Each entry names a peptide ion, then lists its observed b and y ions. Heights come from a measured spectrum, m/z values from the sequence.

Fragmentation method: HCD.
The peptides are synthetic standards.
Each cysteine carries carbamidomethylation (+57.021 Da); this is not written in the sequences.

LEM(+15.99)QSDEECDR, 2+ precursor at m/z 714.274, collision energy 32
175.119 20 y1
243.134 36 b2
290.146 8 y2
390.169 18 b3
450.177 28 y3
579.219 22 y4
593.211 47 y9^2+
708.262 33 y5
823.289 50 y6
910.321 100 y7
1038.379 53 y8
1185.415 23 y9
1314.457 4 y10

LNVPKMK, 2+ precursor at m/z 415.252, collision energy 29
147.113 14 y1
228.134 78 b2
278.153 22 y2
327.203 4 b3
406.248 10 y3
503.301 100 y4
602.369 31 y5
683.391 2 b6
716.412 31 y6

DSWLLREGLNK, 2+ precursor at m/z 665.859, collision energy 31
147.113 45 y1
203.066 8 b2
261.156 62 y2
374.240 7 y3
389.146 55 b3
415.248 3 y7^2+
431.261 20 y4
471.790 20 y8^2+
502.230 21 b4
560.304 17 y5
564.830 61 y9^2+
608.346 72 y10^2+
615.314 4 b5
716.405 48 y6
771.415 21 b6
829.489 100 y7
900.457 18 b7
942.573 82 y8
957.479 27 b8
1070.563 75 b9
1128.652 15 y9
1184.606 49 b10

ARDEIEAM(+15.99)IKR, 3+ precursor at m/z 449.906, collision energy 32
175.119 23 y1
208.653 3 y3^2+
228.146 2 b2
236.611 4 b4^2+
282.170 6 y4^2+
303.214 23 y2
317.689 19 y5^2+
343.172 10 b3
357.674 4 b6^2+
382.210 3 y6^2+
393.193 4 b7^2+
416.298 36 y3
472.215 100 b4
560.787 3 y9^2+
563.333 15 y4
585.299 68 b5
634.370 20 y5
714.342 56 b6
763.413 11 y6
785.379 23 b7
932.414 4 b8

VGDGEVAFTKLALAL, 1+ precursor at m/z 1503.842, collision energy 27
458.188 4 b5
628.294 8 b7
628.439 10 y6
729.487 13 y7
775.362 18 b8
876.410 10 b9
876.555 8 y8
947.592 5 y9
1004.505 21 b10
1046.661 3 y10
1117.589 64 b11
1188.626 89 b12
1232.725 12 y12
1301.710 100 b13
1372.747 81 b14

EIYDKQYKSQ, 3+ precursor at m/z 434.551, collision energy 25
147.076 7 y1
234.108 7 y2
243.134 2 b2
362.203 7 y3
391.214 16 y6^2+
448.727 39 y7^2+
525.267 15 y4
530.259 100 y8^2+
578.288 2 b9^2+
586.801 4 y9^2+
653.325 6 y5
781.420 2 y6
896.447 2 y7

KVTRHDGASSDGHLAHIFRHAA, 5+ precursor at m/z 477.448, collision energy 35
161.092 14 y2
228.171 2 b2
298.151 16 y3
301.164 4 y5^2+
308.172 8 y8^3+
311.693 5 b5^2+
357.706 27 y6^2+
391.553 18 y10^3+
397.717 4 b7^2+
410.560 31 y11^3+
426.235 41 y7^2+
433.236 15 b8^2+
448.902 5 y12^3+
450.217 11 b13^3+
454.252 24 y4
461.754 27 y8^2+
476.752 9 b9^2+
477.913 6 y13^3+
485.319 2 b4
487.911 2 b14^3+
506.924 8 y14^3+
511.590 3 b15^3+
518.296 38 y9^2+
520.268 8 b10^2+
557.277 2 b16^3+
577.781 19 b11^2+
586.825 12 y10^2+
601.320 100 y5
606.292 25 b12^2+
615.336 24 y11^2+
672.850 14 y12^2+
674.821 14 b13^2+
685.672 3 y19^3+
696.028 8 b19^3+
714.405 45 y6
716.366 20 y13^2+
719.355 12 y20^3+
731.363 6 b14^2+
759.882 21 y14^2+
766.882 9 b15^2+
795.400 4 y15^2+
823.911 6 y16^2+
851.464 28 y7
922.501 19 y8
1035.585 7 y9
1211.576 2 b12

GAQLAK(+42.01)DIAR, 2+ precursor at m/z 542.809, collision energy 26
129.066 15 b2
175.119 8 y1
246.156 12 y2
257.124 53 b3
322.690 2 y5^2+
358.208 6 y6^2+
359.240 7 y3
370.208 13 b4
414.751 5 y7^2+
441.246 11 b5
474.267 26 y4
478.780 14 y8^2+
514.298 2 y9^2+
611.351 3 b6
644.373 47 y5
715.410 100 y6
726.378 2 b7
828.494 69 y7
839.462 2 b8
910.499 1 b9
956.552 5 y8

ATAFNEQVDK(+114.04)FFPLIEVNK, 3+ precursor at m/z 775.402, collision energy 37
147.113 12 y1
173.092 29 b2
244.129 21 b3
261.156 52 y2
358.221 7 y6^2+
360.224 35 y3
391.198 6 b4
406.747 17 y7^2+
480.282 2 y8^2+
489.267 46 y4
505.241 17 b5
602.351 40 y5
634.283 9 b6
715.435 16 y6
762.342 3 b7
812.488 100 y7
861.410 7 b8
959.556 23 y8
1106.625 10 y9
1218.575 2 b10
1348.762 2 y10
1463.789 5 y11
1562.858 2 y12